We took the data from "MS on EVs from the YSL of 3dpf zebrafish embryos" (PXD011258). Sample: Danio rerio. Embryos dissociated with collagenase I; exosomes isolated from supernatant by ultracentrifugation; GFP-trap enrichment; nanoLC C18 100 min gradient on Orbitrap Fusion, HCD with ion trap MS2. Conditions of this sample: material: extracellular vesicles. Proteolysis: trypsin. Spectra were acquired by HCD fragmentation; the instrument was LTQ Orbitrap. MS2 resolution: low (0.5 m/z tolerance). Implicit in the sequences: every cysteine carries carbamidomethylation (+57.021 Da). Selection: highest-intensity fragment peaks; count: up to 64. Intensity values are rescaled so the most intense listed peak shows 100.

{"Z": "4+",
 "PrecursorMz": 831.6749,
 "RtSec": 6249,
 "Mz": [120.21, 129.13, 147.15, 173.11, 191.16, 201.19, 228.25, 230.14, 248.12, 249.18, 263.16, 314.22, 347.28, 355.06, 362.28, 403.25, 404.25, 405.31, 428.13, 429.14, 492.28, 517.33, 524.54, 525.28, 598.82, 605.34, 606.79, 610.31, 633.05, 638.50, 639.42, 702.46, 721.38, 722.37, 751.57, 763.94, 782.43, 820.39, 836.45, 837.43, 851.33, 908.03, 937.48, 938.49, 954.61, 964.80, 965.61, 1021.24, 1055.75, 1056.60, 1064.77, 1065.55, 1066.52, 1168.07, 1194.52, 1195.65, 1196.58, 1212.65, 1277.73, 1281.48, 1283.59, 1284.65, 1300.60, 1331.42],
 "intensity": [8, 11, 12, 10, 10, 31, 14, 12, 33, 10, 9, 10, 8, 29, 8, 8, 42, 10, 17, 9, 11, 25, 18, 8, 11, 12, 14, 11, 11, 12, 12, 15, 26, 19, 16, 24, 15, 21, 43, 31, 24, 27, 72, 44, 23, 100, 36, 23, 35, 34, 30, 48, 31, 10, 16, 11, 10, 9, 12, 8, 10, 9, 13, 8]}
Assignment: AEINPPPKEHLGELLSSDISMQTDGFIGVTK
Posterior probability: 0.99
Other candidates: none
Modified residues: none
Molecular formula: C146H235N37O49S
Theoretical neutral mass: 3322.6755 Da
Error: -1.5 ppm
Intensity explained: 58%
Bonds covered: 16 of 30
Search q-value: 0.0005
Organism: Danio rerio
Neutral mass: 3322.670 Da
Residues whose order the peaks leave open: A1-E2, P6-D18, G25-F26
Peak labels: 120.21 (imm. F), 129.13 (y(1)-H2O), 147.15 (y(1)), 173.11 (a(2)), 201.19 (b(2)), 230.14 (y(2)-H2O), 248.12 (y(2)), 263.16 (b(5) 2+), 314.22 (b(3)), 347.28 (y(3)), 404.25 (y(4)), 405.31 (y(4) isotope), 428.13 (b(4)), 517.33 (y(5)), 525.28 (b(5)), 598.82 (y(11) 2+), 721.38 (y(7)), 836.45 (y(8)), 937.48 (y(9)), 938.49 (y(9) isotope), 964.80 (b(18) 2+), 1021.24 (y(19) 2+ or b(19) 2+), 1055.75 (b(20)-H2O 2+), 1064.77 (b(20) 2+), 1065.55 (y(10)), 1066.52 (y(10) isotope), 1194.52 (b(22) 2+), 1196.58 (y(11)), 1283.59 (y(12)), 1284.65 (y(12) isotope)